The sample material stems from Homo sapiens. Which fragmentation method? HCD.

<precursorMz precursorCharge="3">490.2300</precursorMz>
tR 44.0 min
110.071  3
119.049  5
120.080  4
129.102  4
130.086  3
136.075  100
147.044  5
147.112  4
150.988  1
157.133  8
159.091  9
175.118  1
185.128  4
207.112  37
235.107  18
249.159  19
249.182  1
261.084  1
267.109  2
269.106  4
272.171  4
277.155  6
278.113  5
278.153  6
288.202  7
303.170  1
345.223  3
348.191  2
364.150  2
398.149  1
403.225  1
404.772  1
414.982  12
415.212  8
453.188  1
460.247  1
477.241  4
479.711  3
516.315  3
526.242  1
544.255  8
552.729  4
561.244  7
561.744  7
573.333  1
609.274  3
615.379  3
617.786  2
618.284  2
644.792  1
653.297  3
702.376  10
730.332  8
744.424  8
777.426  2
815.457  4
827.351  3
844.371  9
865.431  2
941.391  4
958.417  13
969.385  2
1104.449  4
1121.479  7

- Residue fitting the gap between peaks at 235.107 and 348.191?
  A residue mass of 113.084, that of leucine or isoleucine (L/I), matches the observed gap of 113.084.

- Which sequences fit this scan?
  YALYNNWEHMK
Match probability: 0.90

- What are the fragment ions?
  {"110.071": "immonium H", "129.102": "y1-H2O+", "130.086": "y1-NH3+", "136.075": "immonium Y", "147.112": "y1+", "157.133": "internal AL-CO", "159.091": "immonium W", "185.128": "internal AL", "207.112": "a2+", "235.107": "b2+", "249.159": "internal LY-CO", "267.109": "internal EH", "269.106": "internal HM", "277.155": "internal LY", "278.113": "internal YN", "278.153": "y2+", "348.191": "b3+", "398.149": "internal EHM", "415.212": "y3+", "453.188": "internal WEH", "479.711": "y7++", "526.242": "y4-H2O+", "544.255": "y4+", "552.729": "y8-NH3++", "561.244": "y8++", "561.744": "y8++ 13C", "609.274": "y9-NH3++", "617.786": "y9++", "618.284": "y9++ 13C", "644.792": "y10-NH3++", "653.297": "y10++", "730.332": "y5+", "827.351": "y6-NH3+", "844.371": "y6+", "941.391": "y7-NH3+", "958.417": "y7+", "1104.449": "y8-NH3+", "1121.479": "y8+"}

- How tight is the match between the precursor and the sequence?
  Expected m/z 490.2274; deviation +5.2 ppm.